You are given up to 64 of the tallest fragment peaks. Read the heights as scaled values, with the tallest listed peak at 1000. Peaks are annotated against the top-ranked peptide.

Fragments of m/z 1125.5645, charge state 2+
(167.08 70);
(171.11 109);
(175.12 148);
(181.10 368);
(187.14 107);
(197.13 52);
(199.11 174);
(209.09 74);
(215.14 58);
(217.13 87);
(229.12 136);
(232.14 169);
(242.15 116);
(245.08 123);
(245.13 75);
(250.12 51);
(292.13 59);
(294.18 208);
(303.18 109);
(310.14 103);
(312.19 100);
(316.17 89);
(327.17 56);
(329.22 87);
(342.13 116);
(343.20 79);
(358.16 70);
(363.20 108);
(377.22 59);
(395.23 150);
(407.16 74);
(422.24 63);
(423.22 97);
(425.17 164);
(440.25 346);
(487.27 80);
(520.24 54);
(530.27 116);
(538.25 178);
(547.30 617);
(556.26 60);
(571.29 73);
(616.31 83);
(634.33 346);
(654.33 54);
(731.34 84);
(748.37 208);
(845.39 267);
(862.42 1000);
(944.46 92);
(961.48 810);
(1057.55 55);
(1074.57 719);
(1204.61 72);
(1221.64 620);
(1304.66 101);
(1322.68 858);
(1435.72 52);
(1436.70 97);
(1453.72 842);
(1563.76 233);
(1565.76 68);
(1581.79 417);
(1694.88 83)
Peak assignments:
y8 862.42
y12 1322.68
y13 1453.72
y9 961.48
y10 1074.57
y11 1221.64
y5 547.30
y14 1581.79
int(PT-18) 181.10
int(PTLQ) 440.25
y6 634.33
y8-17 845.39
y14-18 1563.76
int(PTL-18) 294.18
y7 748.37
b5-18 538.25
int(PT) 199.11
y2 232.14
y1 175.12
b2 229.12
int(DE) 245.08
y5-17 530.27
int(LQ) 242.15
y3 303.18
int(PT-28) 171.11
int(TL-28) 187.14
y12-18 1304.66
int(PTL) 312.19
y13-17 1436.70
y9-17 944.46
int(PFA) 316.17
int(PF-28) 217.13
y7-17 731.34
int(TLQ) 343.20
int(PF) 245.13
int(PTLQM) 571.29
y11-17 1204.61
b3 358.16
b5 556.26
int(TL) 215.14
y10-17 1057.55
y13-18 1435.72
int(TL-18) 197.13
Assignment: IDEPTLQMTFLVNNSPFAGR
ID confidence: near certain
Could also be: n/a
Mods: none
Formula: C100H156N26O31S
Precursor mass error: -0.3 ppm
Backbone bonds with an ion: 16 of 19
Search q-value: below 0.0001
Source protein: Large ribosomal subunit assembly factor BipA (typA, A0A0B6AM43)
Measured neutral mass: 2249.114 Da
Residues the ladder does not order: I1-D2, P4-T5, P16-F17

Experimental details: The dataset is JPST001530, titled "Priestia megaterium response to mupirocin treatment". Sample from Priestia megaterium NBRC 15308 = ATCC 14581. Sample details: strain: NBRC 15308 (ATCC 14581). Enzyme used for proteolysis: trypsin. Note that the instrument was Q Exactive.